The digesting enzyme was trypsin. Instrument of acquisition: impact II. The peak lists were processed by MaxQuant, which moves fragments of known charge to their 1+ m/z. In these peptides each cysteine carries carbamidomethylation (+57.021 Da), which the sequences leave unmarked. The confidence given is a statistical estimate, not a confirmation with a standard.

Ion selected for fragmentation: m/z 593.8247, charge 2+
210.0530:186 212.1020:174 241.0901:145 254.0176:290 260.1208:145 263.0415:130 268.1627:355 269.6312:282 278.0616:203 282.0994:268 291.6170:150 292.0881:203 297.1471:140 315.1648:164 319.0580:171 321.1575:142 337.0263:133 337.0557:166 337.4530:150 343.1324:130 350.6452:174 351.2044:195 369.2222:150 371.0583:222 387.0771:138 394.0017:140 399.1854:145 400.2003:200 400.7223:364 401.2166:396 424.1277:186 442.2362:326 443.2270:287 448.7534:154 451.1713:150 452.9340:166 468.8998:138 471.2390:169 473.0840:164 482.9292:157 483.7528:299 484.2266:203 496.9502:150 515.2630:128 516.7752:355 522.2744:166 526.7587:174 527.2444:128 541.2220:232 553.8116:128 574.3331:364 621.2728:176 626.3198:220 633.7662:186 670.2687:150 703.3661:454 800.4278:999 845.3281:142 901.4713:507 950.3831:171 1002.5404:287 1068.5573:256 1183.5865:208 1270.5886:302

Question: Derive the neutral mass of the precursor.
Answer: Evaluating 2 × (m/z − 1.00728) gives 1185.635 Da.

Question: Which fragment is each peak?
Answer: 268.1627 -> b3-H2O, 399.1854 -> int. TPEA, 400.7223 -> y7^2+, 442.2362 -> y8-H2O^2+, 574.3331 -> y5, 626.3198 -> int. PEAQIS, 703.3661 -> y6, 800.4278 -> y7, 901.4713 -> y8, 1002.5404 -> y9

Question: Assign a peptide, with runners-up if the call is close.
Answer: IATTPEAQISR
Reliability: firm
Alternatives: none found

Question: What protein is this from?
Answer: Maintenance of telomere capping protein 4 (MTC4, P38335), residues 280 to 290.

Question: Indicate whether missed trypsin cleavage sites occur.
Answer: Missed cleavages: none.

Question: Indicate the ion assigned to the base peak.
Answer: Peak m/z 800.4278 -> y7: the last 7 residues (PEAQISR), charge 1+.